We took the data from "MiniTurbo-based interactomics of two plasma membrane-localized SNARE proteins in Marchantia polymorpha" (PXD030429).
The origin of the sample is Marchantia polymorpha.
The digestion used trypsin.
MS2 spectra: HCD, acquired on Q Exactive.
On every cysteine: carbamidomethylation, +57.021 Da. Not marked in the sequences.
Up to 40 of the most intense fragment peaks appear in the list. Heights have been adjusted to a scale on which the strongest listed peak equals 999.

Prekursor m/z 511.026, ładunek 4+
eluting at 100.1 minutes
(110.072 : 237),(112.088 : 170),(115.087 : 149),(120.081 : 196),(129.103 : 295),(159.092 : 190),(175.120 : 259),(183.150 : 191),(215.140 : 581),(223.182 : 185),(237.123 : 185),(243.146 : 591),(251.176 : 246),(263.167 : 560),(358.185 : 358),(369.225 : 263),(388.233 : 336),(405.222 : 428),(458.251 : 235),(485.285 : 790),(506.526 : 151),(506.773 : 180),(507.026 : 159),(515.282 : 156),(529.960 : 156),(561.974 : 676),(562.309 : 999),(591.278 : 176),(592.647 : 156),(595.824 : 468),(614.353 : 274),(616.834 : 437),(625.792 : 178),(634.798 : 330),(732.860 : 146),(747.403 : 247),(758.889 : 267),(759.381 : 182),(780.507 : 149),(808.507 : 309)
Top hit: SNRPPTRPIGGGPGGDRPPR
Match confidence: fairly confident
Elemental formula: C85H141N33O26
Calculated mass: 2040.0726 Da
Share of listed intensity explained: 44%
Backbone bonds with an ion: 6 of 19
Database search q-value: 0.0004
Taxon: Marchantia polymorpha
Fragment assignments: y17 3+ 13C at 562.309, y17 3+ at 561.974, y4 2+ at 263.167, b12 2+ at 595.824, y13 2+ at 616.834, b7 2+ at 405.222, b3 at 358.185, b16 2+ at 758.889, y3 at 369.225, y1 at 175.120, parent-NH3 4+ at 506.773, Imm-R-NH3 at 112.088, parent-NH3 4+ 13C at 507.026, parent-H2O 4+ at 506.526